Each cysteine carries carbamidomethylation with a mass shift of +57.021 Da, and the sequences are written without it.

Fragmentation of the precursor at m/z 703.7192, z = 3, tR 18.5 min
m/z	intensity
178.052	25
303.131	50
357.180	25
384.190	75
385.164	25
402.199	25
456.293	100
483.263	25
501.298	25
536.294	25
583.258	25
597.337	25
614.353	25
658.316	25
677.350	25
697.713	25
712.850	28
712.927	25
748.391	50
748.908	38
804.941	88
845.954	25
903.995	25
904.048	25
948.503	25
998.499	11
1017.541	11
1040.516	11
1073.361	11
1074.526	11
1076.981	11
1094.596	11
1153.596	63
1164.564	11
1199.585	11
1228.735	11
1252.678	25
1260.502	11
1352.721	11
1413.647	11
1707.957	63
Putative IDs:
1) SNTVVIAATNRPNSIDPALR - probable, 90%
Mods: none
Chemical formula: C89H153N29O30
Calculated monoisotopic mass: 2108.1338 Da
Error: +0.9 ppm
Explained intensity: 43%
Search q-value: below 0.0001
Measured neutral mass: 2108.136 Da
Interpreted peaks: b3+ 303.131 | b4-H2O+ 384.190 | b4+ 402.199 | y4+ 456.293 | b5-H2O+ 483.263 | b6+ 614.353 | p-H2O+++ 697.713 | y15++ 804.941 | y11+ 1252.678 | y16+ 1707.957

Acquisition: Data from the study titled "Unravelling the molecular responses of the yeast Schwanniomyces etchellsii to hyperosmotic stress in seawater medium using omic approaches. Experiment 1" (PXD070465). Conditions of this sample: organism: Schwanniomyces etchellsii; strain: CECT 11406; material: yeast cells. Digestion protease: trypsin. Source instrument: TripleTOF 6600+.